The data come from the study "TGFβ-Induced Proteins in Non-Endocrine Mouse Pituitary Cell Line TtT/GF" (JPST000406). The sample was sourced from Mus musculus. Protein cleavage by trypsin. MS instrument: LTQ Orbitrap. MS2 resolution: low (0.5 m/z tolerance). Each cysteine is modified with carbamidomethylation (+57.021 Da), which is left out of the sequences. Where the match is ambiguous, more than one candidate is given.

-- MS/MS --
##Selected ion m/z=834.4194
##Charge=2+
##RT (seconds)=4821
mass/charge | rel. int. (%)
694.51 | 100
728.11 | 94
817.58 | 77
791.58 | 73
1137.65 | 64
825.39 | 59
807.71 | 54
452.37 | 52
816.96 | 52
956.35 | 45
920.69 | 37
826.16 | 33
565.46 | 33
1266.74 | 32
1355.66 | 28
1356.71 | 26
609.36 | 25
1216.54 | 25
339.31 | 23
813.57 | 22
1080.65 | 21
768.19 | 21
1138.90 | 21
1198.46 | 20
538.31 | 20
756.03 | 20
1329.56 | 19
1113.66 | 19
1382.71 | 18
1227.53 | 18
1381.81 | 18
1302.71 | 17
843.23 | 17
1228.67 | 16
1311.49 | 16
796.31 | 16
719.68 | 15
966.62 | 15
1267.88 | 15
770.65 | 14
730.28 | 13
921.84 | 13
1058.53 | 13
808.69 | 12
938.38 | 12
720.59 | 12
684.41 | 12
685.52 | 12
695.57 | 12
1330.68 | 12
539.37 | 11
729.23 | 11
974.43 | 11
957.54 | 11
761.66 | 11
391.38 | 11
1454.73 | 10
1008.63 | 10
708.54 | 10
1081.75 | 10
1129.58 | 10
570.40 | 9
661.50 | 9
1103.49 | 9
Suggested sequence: GAGTDEGCLIEILASR[Label:13C(6)] (0.99)
PTMs: a heavy SILAC label on R16
Elemental formula: C62[13C]6H116N20O26S
Calculated mass: 1666.8292 Da
Precursor mass error: -2.9 ppm
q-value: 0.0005
Neutral mass: 1666.824 Da
Fragment matches: 339.31: y3, 452.37: y4, 565.46: y5, 694.51: y6, 695.57: y6 13C, 730.28: b8-H2O, 770.65: y14++, 807.71: y7, 808.69: y7 13C, 825.39: p-H2O++, 920.69: y8, 921.84: y8 13C, 974.43: b10, 1080.65: y9, 1081.75: y9 13C, 1103.49: b11, 1137.65: y10, 1216.54: b12, 1266.74: y11, 1267.88: y11 13C, 1329.56: b13, 1330.68: b13 13C, 1381.81: y12, 1382.71: b14-H2O